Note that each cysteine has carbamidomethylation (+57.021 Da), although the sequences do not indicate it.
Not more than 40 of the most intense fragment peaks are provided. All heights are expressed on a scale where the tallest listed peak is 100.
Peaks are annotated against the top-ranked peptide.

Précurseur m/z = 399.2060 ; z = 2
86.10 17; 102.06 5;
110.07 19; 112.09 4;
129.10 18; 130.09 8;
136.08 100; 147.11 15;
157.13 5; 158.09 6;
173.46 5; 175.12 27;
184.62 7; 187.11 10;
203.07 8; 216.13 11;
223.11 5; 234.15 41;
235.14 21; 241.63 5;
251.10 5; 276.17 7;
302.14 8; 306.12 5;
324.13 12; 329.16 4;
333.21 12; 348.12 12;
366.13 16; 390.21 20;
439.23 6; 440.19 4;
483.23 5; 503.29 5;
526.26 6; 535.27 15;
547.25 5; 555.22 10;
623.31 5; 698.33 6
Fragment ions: 147.11: y1, 234.15: y2, 333.21: y3, 535.27: y5, 698.33: y6, 129.10: y1-H2O, 130.09: y1-NH3, 216.13: y2-H2O, 235.14: a2, 187.11: int VS, 203.07: int SD, 223.11: int YS-CO, 251.10: int YS, 302.14: int SDV, 348.12: int YSD-H2O, 366.13: int YSD, 136.08: imm(Y)
Candidate peptides:
- VYSDVSK [99%]
Modified residues: none; Error: +1.0 ppm; Bond coverage: 5 of 6; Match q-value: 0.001; Species: Fusobacterium nucleatum; Neutral mass: 796.397 Da; Residues the ladder does not order: S3-D4

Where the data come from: The biological source of the sample is Fusobacterium nucleatum subsp. nucleatum ATCC 23726. Sample details: strain: ATCC 23726; material: cells; genome: NZ_CP028109.1. Digestion enzyme: trypsin. Instrument: Orbitrap Fusion; fragmentation: HCD.